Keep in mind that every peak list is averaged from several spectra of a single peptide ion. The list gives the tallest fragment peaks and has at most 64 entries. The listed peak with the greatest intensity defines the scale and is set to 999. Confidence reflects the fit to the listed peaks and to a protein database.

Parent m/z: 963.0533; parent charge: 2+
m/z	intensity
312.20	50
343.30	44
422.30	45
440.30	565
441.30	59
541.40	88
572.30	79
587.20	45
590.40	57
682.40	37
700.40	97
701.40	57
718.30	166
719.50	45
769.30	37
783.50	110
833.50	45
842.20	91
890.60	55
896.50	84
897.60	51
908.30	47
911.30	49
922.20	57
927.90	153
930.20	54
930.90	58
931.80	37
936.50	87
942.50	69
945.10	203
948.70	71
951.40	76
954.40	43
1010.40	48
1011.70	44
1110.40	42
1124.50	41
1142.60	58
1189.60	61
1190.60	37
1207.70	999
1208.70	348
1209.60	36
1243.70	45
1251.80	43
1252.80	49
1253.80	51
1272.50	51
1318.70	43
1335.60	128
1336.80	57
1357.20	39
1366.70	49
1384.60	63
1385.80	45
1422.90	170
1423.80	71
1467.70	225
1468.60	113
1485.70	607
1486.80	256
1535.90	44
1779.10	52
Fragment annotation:
y3: 343.30
y4-H2O: 422.30
y4: 440.30
y4 isotope: 441.30
y5: 541.40
b5-H2O: 572.30
b5: 590.40
b6-H2O: 700.40
b6: 718.30
y7: 783.50
y15²⁺: 842.20
y8: 896.50
y8 isotope: 897.60
b9-H2O: 1011.70
b10-H2O: 1124.50
b10: 1142.60
y11-H2O: 1189.60
y11: 1207.70
y11 isotope: 1208.70
a11: 1243.70
b11-H2O: 1253.80
y12-NH3: 1318.70
y12: 1335.60
b12-H2O: 1366.70
b12: 1384.60
y13: 1422.90
y13 isotope: 1423.80
b13-H2O: 1467.70
b13-H2O isotope: 1468.60
b13: 1485.70
b13 isotope: 1486.80
y14: 1535.90
Leading candidate: EIFLSQPTLLELTPPVK (prob. 0.99)
Modifications: none
Monoisotopic mass: 1924.0921 Da
Intensity explained: 73%
Bond coverage: 10 of 16
Protein: Serine/threonine-protein phosphatase PP-Z (pzh1, P78968)
Order not shown by the fragments: E1-I2, P7-L9, E11-L12, P15-K17

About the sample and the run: Sample species: Schizosaccharomyces pombe. Fragmentation was done with CID. Fragment tolerance: 0.5 m/z.